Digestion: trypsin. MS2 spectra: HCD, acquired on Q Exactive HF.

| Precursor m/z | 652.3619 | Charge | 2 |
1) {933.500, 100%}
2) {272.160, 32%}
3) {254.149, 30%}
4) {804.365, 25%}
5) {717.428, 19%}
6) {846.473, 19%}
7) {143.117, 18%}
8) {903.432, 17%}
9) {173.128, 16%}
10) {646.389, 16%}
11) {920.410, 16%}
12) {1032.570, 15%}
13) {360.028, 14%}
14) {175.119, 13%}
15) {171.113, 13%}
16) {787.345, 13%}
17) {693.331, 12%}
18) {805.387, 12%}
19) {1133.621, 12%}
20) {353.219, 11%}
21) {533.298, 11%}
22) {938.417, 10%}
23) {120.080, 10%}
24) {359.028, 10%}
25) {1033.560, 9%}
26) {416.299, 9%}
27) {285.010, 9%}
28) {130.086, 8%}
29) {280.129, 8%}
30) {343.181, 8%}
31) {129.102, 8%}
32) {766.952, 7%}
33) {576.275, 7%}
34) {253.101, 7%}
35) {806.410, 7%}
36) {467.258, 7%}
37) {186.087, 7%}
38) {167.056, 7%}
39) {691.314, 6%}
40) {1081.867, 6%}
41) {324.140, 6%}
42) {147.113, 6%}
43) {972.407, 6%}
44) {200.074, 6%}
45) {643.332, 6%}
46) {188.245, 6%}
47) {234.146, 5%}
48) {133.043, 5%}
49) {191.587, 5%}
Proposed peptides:
1. GLTVSEATELRK [0.99]
Mods: none; Calculated monoisotopic mass: 1302.7143 Da; Bond coverage: 8 of 11
Fragment assignments: [(933.50, "y_8"), (272.16, "b_3"), (254.15, "b_3-H2O"), (717.43, "y_6"), (846.47, "y_7"), (143.12, "a_2"), (646.39, "y_5"), (1032.57, "y_9"), (171.11, "b_2"), (1133.62, "y_10"), (353.22, "b_4-H2O"), (416.30, "y_3"), (130.09, "y_1-NH3"), (129.10, "y_1-H2O"), (467.26, "y_8²⁺"), (147.11, "y_1")]